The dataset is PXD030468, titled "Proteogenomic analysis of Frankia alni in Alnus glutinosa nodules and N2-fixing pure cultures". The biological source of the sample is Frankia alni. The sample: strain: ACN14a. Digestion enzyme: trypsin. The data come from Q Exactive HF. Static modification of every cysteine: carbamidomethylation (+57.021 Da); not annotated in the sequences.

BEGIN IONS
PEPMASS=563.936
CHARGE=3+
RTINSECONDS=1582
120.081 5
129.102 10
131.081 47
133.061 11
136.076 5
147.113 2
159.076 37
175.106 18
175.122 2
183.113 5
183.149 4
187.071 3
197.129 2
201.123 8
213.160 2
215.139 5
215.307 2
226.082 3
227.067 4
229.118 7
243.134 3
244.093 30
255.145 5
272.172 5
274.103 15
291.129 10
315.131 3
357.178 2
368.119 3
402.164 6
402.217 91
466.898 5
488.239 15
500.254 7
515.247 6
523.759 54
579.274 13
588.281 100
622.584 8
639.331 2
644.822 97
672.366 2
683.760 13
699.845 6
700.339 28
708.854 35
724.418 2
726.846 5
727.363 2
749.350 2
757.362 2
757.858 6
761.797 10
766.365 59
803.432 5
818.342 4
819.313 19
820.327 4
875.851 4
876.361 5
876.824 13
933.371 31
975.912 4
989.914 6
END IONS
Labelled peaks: y1 = 175.122 | y2 = 272.172 | y5 = 500.254 | y7 = 803.432 | y7^2 = 402.217 | y9^2 = 488.239 | y10^2 = 523.759 | y11^2 = 588.281 | y12^2 = 644.822 | y13^2 = 708.854 | y14^2 = 766.365 | b2 = 159.076 | b3 = 274.103 | b4 = 402.164 | b5 = 515.247 | y2-NH3 = 255.145 | y6-NH3 = 639.331 | y11-H2O^2 = 579.274 | y13-H2O^2 = 699.845 | y13-NH3^2 = 700.339 | y14-H2O^2 = 757.362 | y14-NH3^2 = 757.858 | a2 = 131.081 | int AD = 187.071 | int LE-CO = 215.139 | int LE = 243.134 | int DQ = 244.093 | int ADQ = 315.131 | int DQL = 357.178 | F immonium = 120.081
Possible sequences: {"SADQLEAGDFRGGNPR": "confident, 99%"}
Modifications: none | Calculated mass: 1688.7867 Da | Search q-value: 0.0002 | Source protein: Aldo-keto reductase [NADP+] (FRAAL2956, Q0RLK4) | Organism: Frankia alni | Order taken from the database: S1-A2, G8-D9, F10-R11, G12-N14